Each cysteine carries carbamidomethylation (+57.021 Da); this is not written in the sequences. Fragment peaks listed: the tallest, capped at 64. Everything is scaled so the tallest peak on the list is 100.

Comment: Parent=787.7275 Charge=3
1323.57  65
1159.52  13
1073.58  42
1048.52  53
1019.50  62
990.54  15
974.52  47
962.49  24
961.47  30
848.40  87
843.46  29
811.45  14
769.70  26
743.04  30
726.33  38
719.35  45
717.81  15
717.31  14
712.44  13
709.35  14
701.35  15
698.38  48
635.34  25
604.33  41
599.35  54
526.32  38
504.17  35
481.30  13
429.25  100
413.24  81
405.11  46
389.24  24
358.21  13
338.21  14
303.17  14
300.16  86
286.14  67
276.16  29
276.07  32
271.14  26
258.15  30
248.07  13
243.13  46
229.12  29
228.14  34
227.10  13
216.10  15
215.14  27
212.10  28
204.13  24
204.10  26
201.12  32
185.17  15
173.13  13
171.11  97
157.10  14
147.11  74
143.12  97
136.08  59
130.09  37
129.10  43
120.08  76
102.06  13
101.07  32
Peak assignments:
143.12 → a2
171.11 → b2
848.40 → y7
300.16 → b3
413.24 → b4
147.11 → y1
286.14 → internal LGD
1323.57 → y11
1048.52 → y9
698.38 → b7
243.13 → internal EL
719.35 → y6
129.10 → y1-H2O
604.33 → y5
526.32 → b5
726.33 → y12++
130.09 → y1-NH3
228.14 → internal VQ
276.07 → internal N(+0.98)C
101.07 → immonium Q
201.12 → internal SL
961.47 → y8
258.15 → y2-H2O
229.12 → internal VE
276.16 → y2
215.14 → internal EL-CO
389.24 → y3
717.81 → y12-NH3++
216.10 → internal SQ
701.35 → y6-H2O
717.31 → y12-H2O++
811.45 → b8
248.07 → internal CS
173.13 → internal SL-CO
102.06 → immonium E
Top hit: AVELLGDIVQN(+0.98)CSLEDSQIEK (probable); alternatively AVELLGDIVQ(+0.98)NCSLEDSQIEK (outside chance)
The fragments leave the site open.
PTMs: deamidation on N11; Matched intensity: 62%; Organism: Homo sapiens; Measured neutral mass: 2360.161 Da

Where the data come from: Biological source: Homo sapiens. Sample details: material: colorectal tissue, microdissected cells (FFPE); clinical group: adenoma. The peptides come from proteins digested with trypsin. Method used for fragmentation: HCD.